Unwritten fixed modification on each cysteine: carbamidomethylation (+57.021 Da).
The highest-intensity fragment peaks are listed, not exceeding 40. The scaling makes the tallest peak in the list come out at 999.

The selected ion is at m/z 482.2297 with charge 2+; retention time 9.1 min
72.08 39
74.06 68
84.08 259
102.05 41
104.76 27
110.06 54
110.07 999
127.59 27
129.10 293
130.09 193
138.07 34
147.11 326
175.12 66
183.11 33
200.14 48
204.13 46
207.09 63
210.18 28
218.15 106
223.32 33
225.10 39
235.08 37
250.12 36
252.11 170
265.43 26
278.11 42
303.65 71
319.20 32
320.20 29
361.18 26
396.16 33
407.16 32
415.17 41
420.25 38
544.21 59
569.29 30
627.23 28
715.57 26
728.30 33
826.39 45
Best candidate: HNYETTAK (99%)
Elemental formula: C41H62N12O15
Precursor error: -0.9 ppm
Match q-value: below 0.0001
Protein: Sarcolemmal membrane-associated protein (SLMAP, Q14BN4)
Species: Homo sapiens
Observed mass: 962.445 Da
Order not fixed by the main ion series: none
Fragment matches: 147.11: y1; 218.15: y2; 319.20: y3; 420.25: y4; 826.39: y7; 252.11: b2; 415.17: b3; 544.21: b4; 129.10: y1-H2O; 130.09: y1-NH3; 200.14: y2-H2O; 235.08: b2-NH3; 728.30: b6-H2O; 250.12: int(NY-CO); 278.11: int(NY); 407.16: int(NYE); 74.06: imm. T; 84.08: imm. K-NH3; 102.05: imm. E; 110.07: imm. H

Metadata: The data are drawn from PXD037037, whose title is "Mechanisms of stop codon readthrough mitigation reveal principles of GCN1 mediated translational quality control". The study covers Caenorhabditis elegans and Homo sapiens. Cleavage enzyme: trypsin. Instrument = Q Exactive HF; fragmentation = HCD.